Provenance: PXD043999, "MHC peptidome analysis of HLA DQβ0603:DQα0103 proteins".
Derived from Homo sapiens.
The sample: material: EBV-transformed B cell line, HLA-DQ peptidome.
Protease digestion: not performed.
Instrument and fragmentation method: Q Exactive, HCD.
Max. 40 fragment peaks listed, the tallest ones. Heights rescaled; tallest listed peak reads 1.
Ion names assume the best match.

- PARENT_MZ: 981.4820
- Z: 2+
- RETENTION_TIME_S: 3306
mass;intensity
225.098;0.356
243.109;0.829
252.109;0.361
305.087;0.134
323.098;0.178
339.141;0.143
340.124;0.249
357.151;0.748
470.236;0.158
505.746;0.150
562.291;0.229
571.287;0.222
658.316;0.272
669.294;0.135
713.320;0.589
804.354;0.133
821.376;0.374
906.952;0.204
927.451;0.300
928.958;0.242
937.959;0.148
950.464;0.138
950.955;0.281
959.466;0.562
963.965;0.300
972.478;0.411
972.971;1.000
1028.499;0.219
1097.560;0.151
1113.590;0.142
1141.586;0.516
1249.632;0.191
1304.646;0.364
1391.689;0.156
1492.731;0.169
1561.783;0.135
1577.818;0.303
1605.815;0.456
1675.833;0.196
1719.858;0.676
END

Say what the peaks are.
y2 243.109; y3 357.151; y4 470.236; y5 571.287; y6 658.316; y7 821.376; y11 1249.632; b6 713.320; b8 927.451; b9 1028.499; b10 1141.586; b11 1304.646; b12 1391.689; b13 1492.731; b14 1605.815; b15 1719.858; b16++ 928.958; y2-H2O 225.098; y3-H2O 339.141; y3-NH3 340.124; y7-NH3 804.354; b9-H2O++ 505.746; b10-H2O++ 562.291; a10 1113.590; a14 1577.818; parent-H2O++ 972.478; parent-NH3++ 972.971; internal-NH 252.109

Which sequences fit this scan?
TPRENDTITIYSTINHS
ID confidence: 99%

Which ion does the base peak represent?
The annotation at m/z 972.971 is parent-NH3++, which stands for the whole peptide after loss of ammonia.

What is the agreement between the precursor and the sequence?
+0.2 ppm, based on a calculated m/z of 981.4818.

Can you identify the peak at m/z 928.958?
For m/z 928.958, the assignment is b16++: the first 16 residues (TPRENDTITIYSTINH), charge 2+.